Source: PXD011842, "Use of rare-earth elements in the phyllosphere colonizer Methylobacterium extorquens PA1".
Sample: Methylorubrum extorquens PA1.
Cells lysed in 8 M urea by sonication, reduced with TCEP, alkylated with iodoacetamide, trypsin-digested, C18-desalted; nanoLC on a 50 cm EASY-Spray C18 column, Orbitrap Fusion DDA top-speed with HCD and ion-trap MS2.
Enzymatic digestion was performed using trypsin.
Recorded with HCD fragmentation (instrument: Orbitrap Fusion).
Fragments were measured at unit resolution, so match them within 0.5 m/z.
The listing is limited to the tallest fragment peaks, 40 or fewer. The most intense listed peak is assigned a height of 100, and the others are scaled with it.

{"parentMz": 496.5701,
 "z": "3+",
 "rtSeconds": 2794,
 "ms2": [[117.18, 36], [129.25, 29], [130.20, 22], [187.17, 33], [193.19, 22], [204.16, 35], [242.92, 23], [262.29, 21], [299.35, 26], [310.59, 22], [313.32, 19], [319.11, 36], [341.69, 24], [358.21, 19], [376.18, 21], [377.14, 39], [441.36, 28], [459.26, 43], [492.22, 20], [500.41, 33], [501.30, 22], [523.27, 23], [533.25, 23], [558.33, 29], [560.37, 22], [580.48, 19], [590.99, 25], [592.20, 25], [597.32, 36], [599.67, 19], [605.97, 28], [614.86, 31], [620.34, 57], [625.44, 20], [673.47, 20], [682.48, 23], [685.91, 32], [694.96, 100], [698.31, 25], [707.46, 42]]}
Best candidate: VC(cam)LDHGVSPFGN(deam)GK
Reliability: 0.98
PTMs: carbamidomethylation on C2 and deamidation on N12; Chemical formula: C64H98N18O21S; Monoisotopic mass: 1486.6875 Da; Mass error: +0.7 ppm; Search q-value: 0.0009
Interpreted peaks: y2 at 204.16; y5^2 at 262.29; b5^2 at 313.32; y3 at 319.11; b6^2 at 341.69; y4-H2O at 358.21; y4 at 376.18; y5 at 523.27; y11^2 at 558.33; y12^2 at 614.86; y6 at 620.34; b5 at 625.44; b6 at 682.48; y13^2 at 694.96; y7 at 707.46